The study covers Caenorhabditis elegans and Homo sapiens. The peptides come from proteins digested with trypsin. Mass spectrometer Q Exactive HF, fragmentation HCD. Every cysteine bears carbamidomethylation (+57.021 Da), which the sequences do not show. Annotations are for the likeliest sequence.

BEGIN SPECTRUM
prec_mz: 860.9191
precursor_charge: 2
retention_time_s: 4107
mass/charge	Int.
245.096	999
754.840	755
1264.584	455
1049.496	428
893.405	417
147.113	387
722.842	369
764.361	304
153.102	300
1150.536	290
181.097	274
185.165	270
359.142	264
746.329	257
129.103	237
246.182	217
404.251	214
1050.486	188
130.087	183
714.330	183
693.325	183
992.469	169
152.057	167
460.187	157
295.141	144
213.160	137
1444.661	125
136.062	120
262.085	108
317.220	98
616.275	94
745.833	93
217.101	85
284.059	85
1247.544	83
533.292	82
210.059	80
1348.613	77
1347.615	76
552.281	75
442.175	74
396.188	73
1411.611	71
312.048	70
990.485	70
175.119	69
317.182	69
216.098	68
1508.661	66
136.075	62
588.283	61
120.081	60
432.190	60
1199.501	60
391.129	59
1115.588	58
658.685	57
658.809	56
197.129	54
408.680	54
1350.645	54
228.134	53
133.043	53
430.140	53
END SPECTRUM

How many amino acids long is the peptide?
16 amino acid residues.

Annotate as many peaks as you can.
129.10 y1-H2O; 130.09 y1-NH3; 133.04 immonium C(cam); 147.11 y1; 185.17 a2; 213.16 b2; 216.10 int NT; 217.10 int PM(ox)-CO; 245.10 int PM(ox); 246.18 y2; 262.09 int M(ox)N; 317.22 y3; 359.14 int PM(ox)N; 404.25 y4; 460.19 int PM(ox)NT; 533.29 y5; 616.28 int PM(ox)NTGV; 693.33 y6; 722.84 y14-CH4SO 2+; 745.83 y14-H2O 2+; 746.33 y14-NH3 2+; 754.84 y14 2+; 764.36 y7; 893.41 y8; 992.47 y9; 1049.50 y10; 1150.54 y11; 1264.58 y12; 1347.62 y13-CH4SO; 1348.61 y13-CH4SO isotope; 1411.61 y13; 1508.66 y14

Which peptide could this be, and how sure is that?
VLPM(ox)NTGVEACESAVK
Confidence: 99%

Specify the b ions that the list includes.
b2.